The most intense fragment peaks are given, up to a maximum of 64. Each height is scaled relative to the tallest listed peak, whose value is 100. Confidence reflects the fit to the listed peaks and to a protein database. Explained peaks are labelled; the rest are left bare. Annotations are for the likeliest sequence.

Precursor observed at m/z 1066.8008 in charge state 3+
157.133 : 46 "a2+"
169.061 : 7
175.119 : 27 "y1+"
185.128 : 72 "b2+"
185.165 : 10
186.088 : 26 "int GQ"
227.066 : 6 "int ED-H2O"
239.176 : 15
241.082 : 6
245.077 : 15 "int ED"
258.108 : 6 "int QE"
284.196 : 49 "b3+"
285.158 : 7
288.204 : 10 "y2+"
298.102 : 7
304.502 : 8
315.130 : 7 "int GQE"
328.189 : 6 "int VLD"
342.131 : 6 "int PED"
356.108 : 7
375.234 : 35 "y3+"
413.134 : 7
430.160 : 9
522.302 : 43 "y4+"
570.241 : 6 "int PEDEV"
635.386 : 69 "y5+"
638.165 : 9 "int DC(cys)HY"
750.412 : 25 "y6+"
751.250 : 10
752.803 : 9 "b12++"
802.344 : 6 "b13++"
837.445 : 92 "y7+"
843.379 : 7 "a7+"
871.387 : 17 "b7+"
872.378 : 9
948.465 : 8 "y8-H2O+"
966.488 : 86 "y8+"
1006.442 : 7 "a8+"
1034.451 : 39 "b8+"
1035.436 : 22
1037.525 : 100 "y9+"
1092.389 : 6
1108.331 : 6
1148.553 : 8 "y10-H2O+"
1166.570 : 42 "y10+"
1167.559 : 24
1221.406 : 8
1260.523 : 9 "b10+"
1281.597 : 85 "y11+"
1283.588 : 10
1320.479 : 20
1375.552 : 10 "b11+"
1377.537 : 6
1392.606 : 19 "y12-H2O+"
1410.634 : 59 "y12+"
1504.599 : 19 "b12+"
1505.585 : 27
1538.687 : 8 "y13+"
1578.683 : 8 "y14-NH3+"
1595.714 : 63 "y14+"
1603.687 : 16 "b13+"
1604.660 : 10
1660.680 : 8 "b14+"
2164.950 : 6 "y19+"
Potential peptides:
  ALVLDC(cys)HYPEDEVGQEDEAESDIFSIR [85%]
  another sequence or form [15%]
Calculated mass: 3197.3805 Da | Error: +0.0 ppm | Explained intensity: 83% | Bonds covered: 21 of 26 | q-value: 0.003 | Measured neutral mass: 3197.381 Da | Order taken from the database: A1-L2, L4-H7, P9-E10

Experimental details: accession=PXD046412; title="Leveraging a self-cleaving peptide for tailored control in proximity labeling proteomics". This sample is of Homo sapiens origin. Conditions of this sample: material: cells; extract: streptavidin pull-down of biotinylated proteins. The peptides come from proteins digested with trypsin. The peptides were measured on Q Exactive HF. Fragment m/z values are singly charged equivalents where a charge could be assigned, and as recorded otherwise.